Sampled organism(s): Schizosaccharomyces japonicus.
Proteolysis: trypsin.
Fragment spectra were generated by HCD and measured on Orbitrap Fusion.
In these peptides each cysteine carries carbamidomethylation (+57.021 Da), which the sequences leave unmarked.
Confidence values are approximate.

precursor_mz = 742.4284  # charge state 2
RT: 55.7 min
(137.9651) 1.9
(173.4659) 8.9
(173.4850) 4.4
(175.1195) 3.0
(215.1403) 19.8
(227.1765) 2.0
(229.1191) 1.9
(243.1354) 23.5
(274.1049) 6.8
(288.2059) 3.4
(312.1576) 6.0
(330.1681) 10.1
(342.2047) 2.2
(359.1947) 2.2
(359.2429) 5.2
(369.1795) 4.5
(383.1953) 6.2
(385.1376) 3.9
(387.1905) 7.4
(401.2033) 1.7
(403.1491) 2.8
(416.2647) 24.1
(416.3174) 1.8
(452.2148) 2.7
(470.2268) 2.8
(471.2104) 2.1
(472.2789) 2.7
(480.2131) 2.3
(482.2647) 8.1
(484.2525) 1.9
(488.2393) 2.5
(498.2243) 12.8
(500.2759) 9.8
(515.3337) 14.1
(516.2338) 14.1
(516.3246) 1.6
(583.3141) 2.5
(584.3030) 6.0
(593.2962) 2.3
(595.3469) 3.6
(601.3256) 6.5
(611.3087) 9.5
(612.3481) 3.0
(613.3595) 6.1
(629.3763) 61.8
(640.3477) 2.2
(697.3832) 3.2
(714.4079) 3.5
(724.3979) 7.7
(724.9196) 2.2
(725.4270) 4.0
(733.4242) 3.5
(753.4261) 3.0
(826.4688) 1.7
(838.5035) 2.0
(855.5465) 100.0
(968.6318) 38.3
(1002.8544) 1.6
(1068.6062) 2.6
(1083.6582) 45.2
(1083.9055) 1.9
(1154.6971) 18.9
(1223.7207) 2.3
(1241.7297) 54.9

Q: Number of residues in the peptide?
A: Length: 14 residues.

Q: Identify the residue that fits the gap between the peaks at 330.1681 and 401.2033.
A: The gap comes to 71.0352. The residue that fits is alanine (A), residue mass 71.0371.

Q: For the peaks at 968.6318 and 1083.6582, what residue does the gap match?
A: For a gap of 115.0264, the match is aspartate (D), with residue mass 115.0269.

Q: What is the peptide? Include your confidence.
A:
- LESADLLLNVGALR, probability 99%

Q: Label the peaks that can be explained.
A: 175.1195 y1, 215.1403 a2, 227.1765 int. LL, 229.1191 int. DL, 243.1354 b2, 274.1049 int. SAD, 288.2059 y2, 312.1576 b3-H2O, 330.1681 b3, 342.2047 int. DLL, 359.2429 y3, 383.1953 b4-H2O, 387.1905 int. SADL, 401.2033 b4, 403.1491 int. ESAD, 416.2647 y4, 488.2393 a5, 498.2243 b5-H2O, 515.3337 y5, 516.2338 b5, 611.3087 b6-H2O, 612.3481 y6-NH3, 629.3763 y6, 724.3979 b7-H2O, 733.4242 p-H2O²⁺, 855.5465 y8, 968.6318 y9, 1068.6062 b10, 1083.6582 y10, 1154.6971 y11, 1223.7207 y12-H2O, 1241.7297 y12

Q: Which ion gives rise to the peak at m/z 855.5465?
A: The peak at m/z 855.5465 is y8: the last 8 residues (LLNVGALR), charge 1+.